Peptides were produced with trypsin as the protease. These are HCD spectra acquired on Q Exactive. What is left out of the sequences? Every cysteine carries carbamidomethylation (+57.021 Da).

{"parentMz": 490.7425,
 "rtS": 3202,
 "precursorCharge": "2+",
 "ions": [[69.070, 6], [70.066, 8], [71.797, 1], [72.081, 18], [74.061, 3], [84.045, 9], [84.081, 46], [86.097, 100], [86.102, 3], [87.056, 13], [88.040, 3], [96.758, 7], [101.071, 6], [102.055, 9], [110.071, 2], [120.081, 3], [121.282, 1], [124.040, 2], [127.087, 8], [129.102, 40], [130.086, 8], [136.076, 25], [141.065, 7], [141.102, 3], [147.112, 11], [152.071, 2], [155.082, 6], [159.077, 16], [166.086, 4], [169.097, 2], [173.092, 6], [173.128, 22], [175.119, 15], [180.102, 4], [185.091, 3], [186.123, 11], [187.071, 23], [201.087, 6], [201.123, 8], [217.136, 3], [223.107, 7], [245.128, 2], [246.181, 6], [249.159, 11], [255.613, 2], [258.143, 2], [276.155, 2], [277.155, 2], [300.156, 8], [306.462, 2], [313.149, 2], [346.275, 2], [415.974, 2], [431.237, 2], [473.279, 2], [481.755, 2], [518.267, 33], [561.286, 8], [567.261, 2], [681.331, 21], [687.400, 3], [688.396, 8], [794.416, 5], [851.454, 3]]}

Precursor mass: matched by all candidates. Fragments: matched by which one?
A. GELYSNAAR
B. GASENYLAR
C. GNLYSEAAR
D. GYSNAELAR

GELYSNAAR, labeled A. b and y ions matched in the spectrum: 7 for A, 1 for B, 1 for C and 1 for D.

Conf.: firm
Peaks accounted for: 86.097 = L/I immonium; 518.267 = y5+; 136.076 = Y immonium; 187.071 = b2+; 681.331 = y6+; 159.077 = a2+; 175.119 = y1+; 87.056 = N immonium; 249.159 = LY-CO internal; 84.045 = E-H2O immonium; 102.055 = E immonium; 300.156 = b3+; 794.416 = y7+; 277.155 = LY internal; 431.237 = y4+